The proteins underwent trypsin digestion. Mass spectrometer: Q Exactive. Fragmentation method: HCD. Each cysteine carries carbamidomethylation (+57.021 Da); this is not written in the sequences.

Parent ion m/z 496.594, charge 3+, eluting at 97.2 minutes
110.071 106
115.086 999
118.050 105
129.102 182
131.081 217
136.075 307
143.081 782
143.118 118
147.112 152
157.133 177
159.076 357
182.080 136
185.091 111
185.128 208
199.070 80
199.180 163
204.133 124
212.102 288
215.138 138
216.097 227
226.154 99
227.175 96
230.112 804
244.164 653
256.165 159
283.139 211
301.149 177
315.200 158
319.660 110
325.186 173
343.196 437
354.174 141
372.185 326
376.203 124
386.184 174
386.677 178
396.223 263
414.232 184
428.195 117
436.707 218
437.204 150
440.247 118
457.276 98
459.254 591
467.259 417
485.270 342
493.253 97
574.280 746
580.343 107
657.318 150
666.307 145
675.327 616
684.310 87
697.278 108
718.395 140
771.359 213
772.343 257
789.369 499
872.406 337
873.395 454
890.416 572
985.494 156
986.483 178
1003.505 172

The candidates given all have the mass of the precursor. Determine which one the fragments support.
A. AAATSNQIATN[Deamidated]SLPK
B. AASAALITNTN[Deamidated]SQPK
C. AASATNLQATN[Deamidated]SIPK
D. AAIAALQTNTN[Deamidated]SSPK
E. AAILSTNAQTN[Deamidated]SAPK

Candidate B, AASAALITNTN[Deamidated]SQPK.

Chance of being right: 99%
Matched peaks: a(2) at 115.086, y(1)-H2O at 129.102, int(AS-CO) at 131.081, b(2) at 143.081, y(1) at 147.112, int(AL-CO) at 157.133, int(AS) at 159.076, int(AL) at 185.128, int(LI-CO) at 199.180, b(3)-H2O at 212.102, int(IT) at 215.138, int(TN) at 216.097, y(2)-H2O at 226.154, int(LI) at 227.175, b(3) at 230.112, y(2) at 244.164, int(AAL) at 256.165, b(4)-H2O at 283.139, b(4) at 301.149, int(SAAL) at 343.196, b(5)-H2O at 354.174, b(5) at 372.185, y(7)-H2O(2+) at 386.184, y(7)-NH3(2+) at 386.677, y(8)-H2O(2+) at 436.707, y(8)-NH3(2+) at 437.204, a(6) at 457.276, y(4) at 459.254, b(6)-H2O at 467.259, b(6) at 485.270, y(9)-H2O(2+) at 493.253, y(5) at 574.280, b(7)-H2O at 580.343, y(6)-H2O at 657.318, y(6) at 675.327, y(7)-H2O at 771.359, y(7)-NH3 at 772.343, y(7) at 789.369, y(8)-H2O at 872.406, y(8)-NH3 at 873.395, y(8) at 890.416, y(9)-H2O at 985.494, y(9)-NH3 at 986.483, y(9) at 1003.505